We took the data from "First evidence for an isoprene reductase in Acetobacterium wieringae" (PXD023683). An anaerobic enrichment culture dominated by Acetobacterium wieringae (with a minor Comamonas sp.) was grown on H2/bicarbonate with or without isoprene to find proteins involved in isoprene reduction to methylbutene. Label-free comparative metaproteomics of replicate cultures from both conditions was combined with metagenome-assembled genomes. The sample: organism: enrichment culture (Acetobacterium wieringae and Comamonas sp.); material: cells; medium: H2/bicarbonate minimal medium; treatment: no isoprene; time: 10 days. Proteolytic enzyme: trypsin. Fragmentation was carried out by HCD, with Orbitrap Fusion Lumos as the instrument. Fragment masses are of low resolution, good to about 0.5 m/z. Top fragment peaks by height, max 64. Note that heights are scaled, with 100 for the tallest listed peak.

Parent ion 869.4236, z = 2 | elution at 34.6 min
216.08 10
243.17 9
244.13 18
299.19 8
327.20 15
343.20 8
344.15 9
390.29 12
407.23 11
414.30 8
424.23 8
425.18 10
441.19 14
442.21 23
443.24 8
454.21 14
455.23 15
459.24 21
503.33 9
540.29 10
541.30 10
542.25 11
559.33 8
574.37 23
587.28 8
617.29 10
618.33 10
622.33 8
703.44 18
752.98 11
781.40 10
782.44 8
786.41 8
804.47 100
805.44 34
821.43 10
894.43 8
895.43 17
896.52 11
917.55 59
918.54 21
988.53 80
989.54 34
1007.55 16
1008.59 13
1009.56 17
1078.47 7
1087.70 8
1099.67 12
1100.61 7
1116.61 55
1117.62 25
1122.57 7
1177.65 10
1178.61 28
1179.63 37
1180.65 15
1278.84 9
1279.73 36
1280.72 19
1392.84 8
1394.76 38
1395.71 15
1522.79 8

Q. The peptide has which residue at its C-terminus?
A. R = arginine.

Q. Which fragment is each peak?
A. b2 at 216.08, b3-NH3 at 327.20, b3 at 344.15, y3 at 390.29, b4-H2O at 441.19, b4-NH3 at 442.21, b4-NH3 iso1 at 443.24, b4 at 459.24, y4 at 503.33, y5 at 574.37, b5 at 622.33, y6 at 703.44, y7-H2O at 786.41, y7 at 804.47, y7 iso1 at 805.44, b7 at 821.43, y8 at 917.55, y8 iso1 at 918.54, y9 at 988.53, y9 iso1 at 989.54, a9 at 1007.55, y10-NH3 at 1099.67, y10-NH3 iso1 at 1100.61, y10 at 1116.61, y10 iso1 at 1117.62, y11 at 1279.73, y11 iso1 at 1280.72, y12 at 1394.76, y12 iso1 at 1395.71, y13 at 1522.79

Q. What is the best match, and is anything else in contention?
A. TNQDYQAITEALNTR
Confidence in the match: 0.99

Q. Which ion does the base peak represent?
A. m/z 804.47 is assigned as y7, that is, the last 7 residues (TEALNTR), charge 1+.

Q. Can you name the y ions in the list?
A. y3, y4, y5, y6, y7, y8, y9, y10, y11, y12 and y13.

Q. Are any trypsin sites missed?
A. No site was missed.